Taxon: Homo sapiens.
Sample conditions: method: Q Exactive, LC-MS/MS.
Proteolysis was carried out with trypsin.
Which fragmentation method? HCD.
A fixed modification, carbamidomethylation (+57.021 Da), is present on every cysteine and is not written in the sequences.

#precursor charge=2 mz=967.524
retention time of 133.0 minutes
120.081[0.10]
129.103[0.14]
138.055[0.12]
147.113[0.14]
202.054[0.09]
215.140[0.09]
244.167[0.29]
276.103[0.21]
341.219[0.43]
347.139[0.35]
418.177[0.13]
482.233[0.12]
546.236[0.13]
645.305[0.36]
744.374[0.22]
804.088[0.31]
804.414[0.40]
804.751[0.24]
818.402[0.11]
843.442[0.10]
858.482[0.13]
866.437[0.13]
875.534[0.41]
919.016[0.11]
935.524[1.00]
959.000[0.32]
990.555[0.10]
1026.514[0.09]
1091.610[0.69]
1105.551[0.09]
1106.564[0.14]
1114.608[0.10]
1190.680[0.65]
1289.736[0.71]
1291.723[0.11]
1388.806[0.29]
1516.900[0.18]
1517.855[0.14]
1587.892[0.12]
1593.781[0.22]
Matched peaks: 129.103 [y1-H2O], 147.113 [y1], 276.103 [b3], 347.139 [b4], 418.177 [b5], 546.236 [b6], 645.305 [b7], 744.374 [b8], 843.442 [b9], 858.482 [y17 2+], 875.534 [y8], 935.524 [prec-CH4SO 2+], 990.555 [y9], 1091.610 [y10], 1190.680 [y11], 1289.736 [y12], 1388.806 [y13]
What it could be:
#1 AM(ox)GAAQVVVTDLSATRLSK - high
Modified residues: oxidation on M2; Share of listed intensity explained: 59%; Cleavages seen: 11 of 18; Protein's organism: Homo sapiens